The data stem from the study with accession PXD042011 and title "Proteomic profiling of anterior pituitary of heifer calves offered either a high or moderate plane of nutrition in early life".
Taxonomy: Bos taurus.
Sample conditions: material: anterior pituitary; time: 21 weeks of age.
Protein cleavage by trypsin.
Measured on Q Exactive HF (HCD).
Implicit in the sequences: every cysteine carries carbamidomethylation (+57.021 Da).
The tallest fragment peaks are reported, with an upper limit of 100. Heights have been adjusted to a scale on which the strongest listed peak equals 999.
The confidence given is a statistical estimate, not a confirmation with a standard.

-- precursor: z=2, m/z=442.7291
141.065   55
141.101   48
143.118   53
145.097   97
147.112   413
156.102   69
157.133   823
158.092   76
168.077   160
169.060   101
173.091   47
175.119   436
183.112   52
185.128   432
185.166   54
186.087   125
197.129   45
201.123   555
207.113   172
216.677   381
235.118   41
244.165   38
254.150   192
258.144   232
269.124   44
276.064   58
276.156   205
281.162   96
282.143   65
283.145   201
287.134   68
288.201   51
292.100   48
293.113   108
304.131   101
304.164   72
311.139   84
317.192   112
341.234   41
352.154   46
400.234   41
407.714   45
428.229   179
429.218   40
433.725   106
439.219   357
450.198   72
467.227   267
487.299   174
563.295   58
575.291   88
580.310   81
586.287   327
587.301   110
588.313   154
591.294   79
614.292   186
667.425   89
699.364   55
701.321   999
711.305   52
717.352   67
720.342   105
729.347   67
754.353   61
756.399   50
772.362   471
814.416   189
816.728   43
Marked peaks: y1 147.11; y2 276.16; y3 439.22; y4 586.29; y5 699.36; y6 756.40; b2 186.09; y2-H2O 258.14; b2-H2O 168.08; b2-NH3 169.06; b3-H2O 281.16; b3-NH3 282.14; b4-H2O 428.23; b4-NH3 429.22; b5-H2O 591.29; b6-H2O 720.34; a2 158.09; precursor-H2O++ 433.73
Rank 1: QGIFYEK
ID confidence: 99%
Modified residues: none | Elemental formula: C42H61N9O12 | Calculated monoisotopic mass: 883.4440 Da | Explained intensity: 26% | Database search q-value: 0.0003 | Protein: FRAS1-related extracellular matrix protein 2 (FREM2, F1MFH3) | Protein positions: 632-638 | Species: Bos taurus | Measured neutral mass: 883.444 Da